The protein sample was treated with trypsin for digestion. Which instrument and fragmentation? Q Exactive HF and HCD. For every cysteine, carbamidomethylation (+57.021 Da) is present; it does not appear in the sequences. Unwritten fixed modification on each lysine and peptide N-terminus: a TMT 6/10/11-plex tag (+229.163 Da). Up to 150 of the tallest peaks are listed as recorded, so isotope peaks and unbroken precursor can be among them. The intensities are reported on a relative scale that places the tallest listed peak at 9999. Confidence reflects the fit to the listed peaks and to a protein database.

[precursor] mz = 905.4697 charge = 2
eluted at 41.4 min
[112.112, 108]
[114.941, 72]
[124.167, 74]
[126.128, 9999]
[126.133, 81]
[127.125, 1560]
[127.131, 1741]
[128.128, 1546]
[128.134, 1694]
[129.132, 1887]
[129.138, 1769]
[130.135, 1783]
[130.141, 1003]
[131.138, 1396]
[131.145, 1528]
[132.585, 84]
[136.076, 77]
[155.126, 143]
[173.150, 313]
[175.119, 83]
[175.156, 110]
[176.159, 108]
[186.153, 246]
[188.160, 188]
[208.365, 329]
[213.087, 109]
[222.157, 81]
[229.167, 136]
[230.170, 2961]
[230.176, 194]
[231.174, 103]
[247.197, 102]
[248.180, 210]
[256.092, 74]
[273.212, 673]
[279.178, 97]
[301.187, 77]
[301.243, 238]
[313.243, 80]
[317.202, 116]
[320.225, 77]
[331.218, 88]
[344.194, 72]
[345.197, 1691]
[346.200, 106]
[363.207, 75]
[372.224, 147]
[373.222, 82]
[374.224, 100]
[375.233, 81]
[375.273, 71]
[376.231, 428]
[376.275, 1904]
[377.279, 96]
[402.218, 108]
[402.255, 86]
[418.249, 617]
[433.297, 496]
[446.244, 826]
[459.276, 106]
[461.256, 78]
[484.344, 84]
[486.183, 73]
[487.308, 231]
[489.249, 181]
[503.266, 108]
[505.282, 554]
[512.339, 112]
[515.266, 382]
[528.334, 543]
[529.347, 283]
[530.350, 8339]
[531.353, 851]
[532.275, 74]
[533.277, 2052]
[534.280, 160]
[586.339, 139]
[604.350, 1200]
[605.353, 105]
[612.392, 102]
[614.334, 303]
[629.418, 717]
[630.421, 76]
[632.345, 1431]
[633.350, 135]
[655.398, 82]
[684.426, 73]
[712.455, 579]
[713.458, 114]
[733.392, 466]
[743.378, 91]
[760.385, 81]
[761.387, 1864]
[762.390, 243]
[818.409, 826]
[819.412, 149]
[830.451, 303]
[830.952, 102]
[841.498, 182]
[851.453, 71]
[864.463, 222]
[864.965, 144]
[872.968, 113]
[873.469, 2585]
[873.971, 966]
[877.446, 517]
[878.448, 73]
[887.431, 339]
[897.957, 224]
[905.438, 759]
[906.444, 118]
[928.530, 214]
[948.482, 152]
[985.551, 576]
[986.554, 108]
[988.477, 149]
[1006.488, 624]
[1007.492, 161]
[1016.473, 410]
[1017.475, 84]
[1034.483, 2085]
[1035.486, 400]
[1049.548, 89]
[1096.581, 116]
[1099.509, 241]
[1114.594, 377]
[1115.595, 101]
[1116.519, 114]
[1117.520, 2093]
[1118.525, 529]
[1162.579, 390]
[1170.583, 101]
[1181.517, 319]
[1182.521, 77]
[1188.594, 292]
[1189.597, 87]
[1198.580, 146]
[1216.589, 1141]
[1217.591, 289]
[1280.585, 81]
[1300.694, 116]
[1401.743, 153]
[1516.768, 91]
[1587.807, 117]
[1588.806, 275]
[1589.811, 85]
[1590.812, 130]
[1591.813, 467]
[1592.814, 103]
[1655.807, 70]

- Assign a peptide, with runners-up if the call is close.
  DTSVEGSEM[Oxidation]VPGK
Posterior probability: 0.99

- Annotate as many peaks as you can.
  reporter ion at 126.13 | reporter ion at 126.13 | reporter ion at 127.13 | reporter ion at 127.13 | reporter ion at 128.13 | reporter ion at 128.13 | reporter ion at 129.13 | reporter ion at 129.14 | reporter ion at 130.14 | reporter ion at 130.14 | reporter ion at 131.14 | reporter ion at 131.15 | whole tag at 230.17 | whole tag M+1 at 231.17 | a1 at 317.20 | b1 at 345.20 | b1 M+1 at 346.20 | y1 at 376.28 | y1 M+1 at 377.28 | a2 at 418.25 | y2 at 433.30 | b2 at 446.24 | a3 at 505.28 | y3-H2O at 512.34 | b3-H2O at 515.27 | y3 at 530.35 | y3 M+1 at 531.35 | b3 at 533.28 | b3 M+1 at 534.28 | a4 at 604.35 | a4 M+1 at 605.35 | y4-NH3 at 612.39 | b4-H2O at 614.33 | y4 at 629.42 | y4 M+1 at 630.42 | b4 at 632.35 | b4 M+1 at 633.35 | y5-CH4SO at 712.46 | y5-CH4SO M+1 at 713.46 | a5 at 733.39 | b5-H2O at 743.38 | b5 at 761.39 | b5 M+1 at 762.39 | b6 at 818.41 | b6 M+1 at 819.41 | y6-CH4SO at 841.50 | parent-CH4SO++ at 873.47 | parent-CH4SO++ M+1 at 873.97 | b7-H2O at 887.43 | y7-CH4SO at 928.53 | y8-CH4SO at 985.55 | y8-CH4SO M+1 at 986.55 | a8 at 1006.49 | a8 M+1 at 1007.49 | b8-H2O at 1016.47 | b8-H2O M+1 at 1017.48 | b8 at 1034.48 | b8 M+1 at 1035.49 | y8 at 1049.55 | y9-CH4SO at 1114.59 | y9-CH4SO M+1 at 1115.60 | b9-CH4SO at 1117.52 | b9-CH4SO M+1 at 1118.53 | b9 at 1181.52 | b9 M+1 at 1182.52 | b10-CH4SO at 1216.59 | b10-CH4SO M+1 at 1217.59 | b10 at 1280.59 | y11-CH4SO at 1300.69 | y12-CH4SO at 1401.74